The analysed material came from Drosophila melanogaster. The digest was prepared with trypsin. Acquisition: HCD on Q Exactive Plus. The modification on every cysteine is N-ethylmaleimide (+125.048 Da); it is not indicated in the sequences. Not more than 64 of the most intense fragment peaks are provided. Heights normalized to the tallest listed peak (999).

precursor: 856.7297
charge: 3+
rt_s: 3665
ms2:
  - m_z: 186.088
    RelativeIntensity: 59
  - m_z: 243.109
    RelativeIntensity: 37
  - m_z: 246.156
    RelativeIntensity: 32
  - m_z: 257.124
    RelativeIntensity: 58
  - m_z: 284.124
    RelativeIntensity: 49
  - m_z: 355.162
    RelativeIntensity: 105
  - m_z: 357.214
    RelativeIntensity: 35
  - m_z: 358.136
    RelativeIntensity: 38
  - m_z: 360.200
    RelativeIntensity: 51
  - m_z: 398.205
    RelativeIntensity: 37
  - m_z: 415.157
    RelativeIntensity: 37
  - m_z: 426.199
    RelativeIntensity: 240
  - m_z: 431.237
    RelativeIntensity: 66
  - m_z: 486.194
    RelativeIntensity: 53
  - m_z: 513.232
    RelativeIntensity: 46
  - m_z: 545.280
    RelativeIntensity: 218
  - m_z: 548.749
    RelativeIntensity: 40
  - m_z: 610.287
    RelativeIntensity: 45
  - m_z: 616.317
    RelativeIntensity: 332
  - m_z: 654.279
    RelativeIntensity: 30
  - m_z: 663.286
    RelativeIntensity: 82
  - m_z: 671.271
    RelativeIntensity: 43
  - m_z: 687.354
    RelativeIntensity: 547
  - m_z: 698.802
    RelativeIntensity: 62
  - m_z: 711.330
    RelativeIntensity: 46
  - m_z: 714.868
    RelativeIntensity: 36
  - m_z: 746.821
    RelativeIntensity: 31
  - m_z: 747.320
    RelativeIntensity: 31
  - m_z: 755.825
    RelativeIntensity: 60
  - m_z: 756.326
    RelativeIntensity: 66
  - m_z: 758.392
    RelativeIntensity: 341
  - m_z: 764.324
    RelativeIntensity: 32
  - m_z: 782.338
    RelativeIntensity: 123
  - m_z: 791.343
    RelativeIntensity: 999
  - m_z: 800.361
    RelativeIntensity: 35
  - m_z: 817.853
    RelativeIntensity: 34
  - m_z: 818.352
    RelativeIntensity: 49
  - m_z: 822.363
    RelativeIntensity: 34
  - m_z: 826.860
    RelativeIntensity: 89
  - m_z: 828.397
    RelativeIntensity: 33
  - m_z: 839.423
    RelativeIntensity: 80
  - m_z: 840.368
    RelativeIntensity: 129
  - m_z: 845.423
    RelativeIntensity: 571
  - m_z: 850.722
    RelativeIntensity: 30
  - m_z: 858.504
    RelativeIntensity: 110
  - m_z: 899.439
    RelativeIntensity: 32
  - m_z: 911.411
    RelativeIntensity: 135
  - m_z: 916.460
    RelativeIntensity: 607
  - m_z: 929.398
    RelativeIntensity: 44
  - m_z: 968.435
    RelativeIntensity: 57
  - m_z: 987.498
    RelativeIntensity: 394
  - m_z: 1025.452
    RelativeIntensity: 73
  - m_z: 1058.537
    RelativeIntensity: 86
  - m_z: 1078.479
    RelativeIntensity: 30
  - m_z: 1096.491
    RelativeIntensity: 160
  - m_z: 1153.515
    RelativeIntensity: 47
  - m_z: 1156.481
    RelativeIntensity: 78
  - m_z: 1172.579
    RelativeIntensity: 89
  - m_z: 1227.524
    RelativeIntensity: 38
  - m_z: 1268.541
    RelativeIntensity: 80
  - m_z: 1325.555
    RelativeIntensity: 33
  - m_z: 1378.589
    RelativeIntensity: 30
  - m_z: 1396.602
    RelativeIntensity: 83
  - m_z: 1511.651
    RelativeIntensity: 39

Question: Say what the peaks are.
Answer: y2 +AR 246.156 | y3 +N 360.200 | y4 +A 431.237 | y5 +N 545.280 | y6 +A 616.317 | y7 +A 687.354 | y8 +A 758.392 | y9 +S 845.423 | y10 +A 916.460 | y11 +A 987.498 | y12 +A 1058.537 | y13 +N 1172.579 | b4 355.162 | b5 +A 426.199 | b7 +PS 610.287 | b8 +T 711.330 | b9 +E 840.368 | b10 +A 911.411 | b11 +G 968.435 | b12 +G 1025.452 | b13 +A 1096.491 | b14 +G 1153.515 | b15 +D 1268.541 | b16 +G 1325.555 | b17 +A 1396.602 | y9-NH3 828.397 | y10-NH3 899.439 | b9-H2O 822.363 | b13-H2O 1078.479 | b17-H2O 1378.589 | a5 398.205 | precursor-H2O^3 850.722 | int(AN) 186.088 | int(GAN) 243.109 | int(ANA) 257.124 | int(PAD) 284.124 | int(DGAN) 358.136

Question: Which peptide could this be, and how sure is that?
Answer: APADAPSTEAGGAGDGANAAASAAANANAR [0.85] / PAADAPSTEAGGAGDGANAAASAAANANAR [0.15]
The peaks leave doubt about the order of one residue pair.

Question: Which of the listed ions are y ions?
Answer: y2, y3, y4, y5, y6, y7, y8, y9, y10, y11, y12 and y13.